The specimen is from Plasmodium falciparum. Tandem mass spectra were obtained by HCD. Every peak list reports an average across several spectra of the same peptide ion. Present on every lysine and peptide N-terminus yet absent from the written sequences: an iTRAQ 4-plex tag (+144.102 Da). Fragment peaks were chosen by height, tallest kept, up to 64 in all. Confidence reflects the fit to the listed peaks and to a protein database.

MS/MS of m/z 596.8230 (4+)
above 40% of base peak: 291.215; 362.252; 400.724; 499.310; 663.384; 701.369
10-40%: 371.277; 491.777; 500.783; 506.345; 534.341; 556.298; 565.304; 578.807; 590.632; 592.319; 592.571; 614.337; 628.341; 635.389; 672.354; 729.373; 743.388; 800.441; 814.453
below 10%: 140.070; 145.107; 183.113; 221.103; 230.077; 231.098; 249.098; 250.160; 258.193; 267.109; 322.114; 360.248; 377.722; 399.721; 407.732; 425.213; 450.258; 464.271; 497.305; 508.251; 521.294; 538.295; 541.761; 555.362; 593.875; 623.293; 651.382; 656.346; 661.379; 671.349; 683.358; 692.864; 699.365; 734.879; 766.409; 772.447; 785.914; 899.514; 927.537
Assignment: LLYEHVTEVDNLLSDHAK
Probability correct: 0.99
Theoretical neutral mass: 2383.2627 Da
Explained intensity: 85%
Bond coverage: 17 of 17
Order not shown by the fragments: none
Assignments: b4 (663.384), y2 (362.252), y5 (701.369), y3 (499.310), y1 (291.215), b5++ (400.724), y6 (814.453), b10++ (672.354), b3 (534.341), b5 (800.441), b8++ (565.304), b8-H2O++ (556.298), y4 (614.337), b11++ (729.373), precursor-H2O++++ (592.319), y9++ (578.807), b7-H2O++ (491.777), y10++ (628.341), b7++ (500.783), b2 (371.277), y12++ (743.388), a3 (506.345), precursor-NH3++++ (592.571), a4 (635.389), y8++ (521.294), y5-H2O (683.358), intact tag (145.107), b12++ (785.914), int EH-H2O (249.098), b1 (258.193), a5 (772.447), b6++ (450.258), y11++ (692.864), b6 (899.514), int DN (230.077), y7 (927.537), int EH (267.109), int TE (231.098), y7++ (464.271), y3++ (250.160), y12-NH3++ (734.879), y6++ (407.732)